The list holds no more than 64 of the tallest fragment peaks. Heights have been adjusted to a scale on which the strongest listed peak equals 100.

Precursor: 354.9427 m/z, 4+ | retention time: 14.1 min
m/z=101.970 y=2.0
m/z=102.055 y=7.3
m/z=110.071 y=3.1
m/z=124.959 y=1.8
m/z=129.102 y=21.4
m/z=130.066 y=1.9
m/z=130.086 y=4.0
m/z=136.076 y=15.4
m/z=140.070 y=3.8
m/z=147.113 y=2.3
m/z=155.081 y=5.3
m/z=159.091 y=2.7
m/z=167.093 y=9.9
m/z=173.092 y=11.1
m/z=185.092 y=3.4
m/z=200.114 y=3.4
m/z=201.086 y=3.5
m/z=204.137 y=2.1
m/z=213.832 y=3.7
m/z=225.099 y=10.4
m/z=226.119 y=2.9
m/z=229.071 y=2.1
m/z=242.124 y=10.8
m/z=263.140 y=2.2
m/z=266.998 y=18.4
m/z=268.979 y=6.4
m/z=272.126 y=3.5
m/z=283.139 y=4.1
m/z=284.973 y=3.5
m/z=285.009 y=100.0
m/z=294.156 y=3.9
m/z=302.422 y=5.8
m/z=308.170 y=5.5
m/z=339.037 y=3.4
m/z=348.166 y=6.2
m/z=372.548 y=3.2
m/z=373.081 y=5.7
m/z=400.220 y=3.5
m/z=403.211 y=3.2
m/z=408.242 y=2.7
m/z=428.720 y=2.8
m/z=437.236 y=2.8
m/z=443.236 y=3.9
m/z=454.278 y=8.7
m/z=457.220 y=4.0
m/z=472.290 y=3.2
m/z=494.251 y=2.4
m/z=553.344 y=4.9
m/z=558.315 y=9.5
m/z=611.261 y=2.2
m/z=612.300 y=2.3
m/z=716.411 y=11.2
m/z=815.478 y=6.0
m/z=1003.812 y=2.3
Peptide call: AETGDKVYVH(cam)LK
Confidence in the match: 75%
Measured neutral mass: 1415.742 Da
Fragment matches:
| m/z | ion |
|---|---|
| 147.113 | y1 +K |
| 454.278 | y3 +H(cam)L |
| 553.344 | y4 +V |
| 716.411 | y5 +Y |
| 815.478 | y6 +V |
| 408.242 | y6^2 |
| 472.290 | y7^2 +K |
| 558.315 | y9^2 +GD |
| 372.548 | y9^3 |
| 201.086 | b2 +AE |
| 129.102 | y1-H2O |
| 130.086 | y1-NH3 |
| 173.092 | a2 |
| 400.220 | internal GDKV |
| 457.220 | internal YVH(cam) |
| 102.055 | E immonium |
| 110.071 | H immonium |
| 136.076 | Y immonium |

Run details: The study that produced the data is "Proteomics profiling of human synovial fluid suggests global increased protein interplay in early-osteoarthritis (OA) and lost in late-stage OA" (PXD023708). The origin of the sample is Homo sapiens. Sample conditions: material: synovial fluid; clinical group: knee osteoarthritis. The digesting enzyme was trypsin. Fragmentation was carried out by HCD, with Q Exactive HF-X as the instrument.